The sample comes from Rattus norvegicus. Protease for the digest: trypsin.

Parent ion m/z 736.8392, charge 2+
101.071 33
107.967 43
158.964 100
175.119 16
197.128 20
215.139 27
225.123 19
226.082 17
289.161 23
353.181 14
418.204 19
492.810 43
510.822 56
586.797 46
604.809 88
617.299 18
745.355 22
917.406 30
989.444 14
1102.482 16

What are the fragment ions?
101.071 [Imm-Q], 175.119 [y1], 215.139 [a2], 225.123 [b2-18], 289.161 [y2], 353.181 [b3-18], 418.204 [y3], 617.299 [y5], 745.355 [y6], 917.406 [y8], 1102.482 [y10]

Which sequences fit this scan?
EIQNAGDQAQENR
Estimated probability: 99%

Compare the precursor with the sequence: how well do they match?
The theoretical value, m/z 736.8399, yields a relative error of -0.9 ppm.